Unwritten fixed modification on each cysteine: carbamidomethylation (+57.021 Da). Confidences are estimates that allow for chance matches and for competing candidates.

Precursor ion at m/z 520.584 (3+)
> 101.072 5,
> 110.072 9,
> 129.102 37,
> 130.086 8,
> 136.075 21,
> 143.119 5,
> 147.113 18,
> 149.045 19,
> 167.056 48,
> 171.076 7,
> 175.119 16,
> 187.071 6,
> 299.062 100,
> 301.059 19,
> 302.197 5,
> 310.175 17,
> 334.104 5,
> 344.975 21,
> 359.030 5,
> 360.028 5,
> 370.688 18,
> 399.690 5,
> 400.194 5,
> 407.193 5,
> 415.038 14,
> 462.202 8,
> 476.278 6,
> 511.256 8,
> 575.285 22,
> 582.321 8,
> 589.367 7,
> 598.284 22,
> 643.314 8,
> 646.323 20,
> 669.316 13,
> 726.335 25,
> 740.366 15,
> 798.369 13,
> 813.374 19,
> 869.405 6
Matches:
1) KM(ox)GELATSGASSNYK (prob. 99%)
Modified residues: oxidation on M2 | Calculated mass: 1558.7297 Da | Intensity explained: 41% | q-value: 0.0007 | Taxon: Phaeodactylum tricornutum
Interpreted peaks:
> 101.072 5 = ?,
> 110.072 9 = ?,
> 129.102 37 = y1-H2O,
> 130.086 8 = y1-NH3,
> 136.075 21 = Imm-Y,
> 143.119 5 = ?,
> 147.113 18 = y1,
> 149.045 19 = ?,
> 167.056 48 = ?,
> 171.076 7 = ?,
> 175.119 16 = ?,
> 187.071 6 = ?,
> 299.062 100 = ?,
> 301.059 19 = ?,
> 302.197 5 = ?,
> 310.175 17 = y2,
> 334.104 5 = int M(ox)GE,
> 344.975 21 = ?,
> 359.030 5 = ?,
> 360.028 5 = ?,
> 370.688 18 = ?,
> 399.690 5 = ?,
> 400.194 5 = ?,
> 407.193 5 = y8 2+,
> 415.038 14 = ?,
> 462.202 8 = b4,
> 476.278 6 = ?,
> 511.256 8 = y4,
> 575.285 22 = b5,
> 582.321 8 = b6-CH4SO,
> 589.367 7 = ?,
> 598.284 22 = y5,
> 643.314 8 = ?,
> 646.323 20 = b6,
> 669.316 13 = y6,
> 726.335 25 = y7,
> 740.366 15 = ?,
> 798.369 13 = ?,
> 813.374 19 = y8,
> 869.405 6 = ?

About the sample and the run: Species sampled: Phaeodactylum tricornutum. The sample: strain: Pt1 CCMP2561; material: cells; time: 7 days. The protein sample was treated with trypsin for digestion. Spectra were acquired by HCD fragmentation; the instrument was Q Exactive HF.